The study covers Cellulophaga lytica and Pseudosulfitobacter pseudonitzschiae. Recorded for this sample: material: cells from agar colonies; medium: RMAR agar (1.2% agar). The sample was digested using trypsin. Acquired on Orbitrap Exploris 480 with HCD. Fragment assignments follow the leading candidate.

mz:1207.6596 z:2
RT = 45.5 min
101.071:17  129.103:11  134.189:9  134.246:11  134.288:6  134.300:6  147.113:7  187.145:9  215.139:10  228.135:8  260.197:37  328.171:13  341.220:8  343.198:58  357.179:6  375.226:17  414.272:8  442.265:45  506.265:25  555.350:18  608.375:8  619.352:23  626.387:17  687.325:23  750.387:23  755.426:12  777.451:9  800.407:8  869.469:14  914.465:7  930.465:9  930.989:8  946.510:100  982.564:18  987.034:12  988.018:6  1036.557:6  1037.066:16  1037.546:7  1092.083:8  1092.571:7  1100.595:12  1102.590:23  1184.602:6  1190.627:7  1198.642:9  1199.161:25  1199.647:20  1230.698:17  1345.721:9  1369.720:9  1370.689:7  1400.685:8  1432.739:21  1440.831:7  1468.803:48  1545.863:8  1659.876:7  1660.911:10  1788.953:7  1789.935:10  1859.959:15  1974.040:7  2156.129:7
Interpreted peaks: 946.510 y8, 343.198 b3, 1468.803 b14, 442.265 b4, 260.197 y2, 506.265 y4, 1199.161 p-NH3++, 1102.590 y10, 750.387 y6, 619.352 y5, 1432.739 y13, 982.564 b9, 555.350 b5, 101.071 imm. Q, 375.226 y3, 1230.698 y11, 626.387 b6, 1037.066 y19++ M+1, 1859.959 y17, 869.469 b8, 328.171 PVM internal, 755.426 b7, 1100.595 y20++, 987.034 y18++, 129.103 y1-H2O, 215.139 b2, 1369.720 b13, 1198.642 p-H2O++, 187.145 a2, 1345.721 y12, 228.135 QV internal, 1092.083 y20-NH3++, 341.220 LQV internal, 608.375 b6-H2O, 414.272 a4, 147.113 y1, 1659.876 y15, 1036.557 y19++, 1184.602 b11, 357.179 ENL internal
Leading candidate: TLQVLAENLSDKGVPVMLMDLK
Probability correct: 0.99
Formula: C106H184N26O33S2
Mass error: +3.6 ppm
Intensity explained: 78%
From protein: Helicase HerA-like C-terminal domain-containing protein (Celly_2192, F0RF38)
Neutral mass: 2413.305 Da
Order taken from the database: T1-L2, P15-V16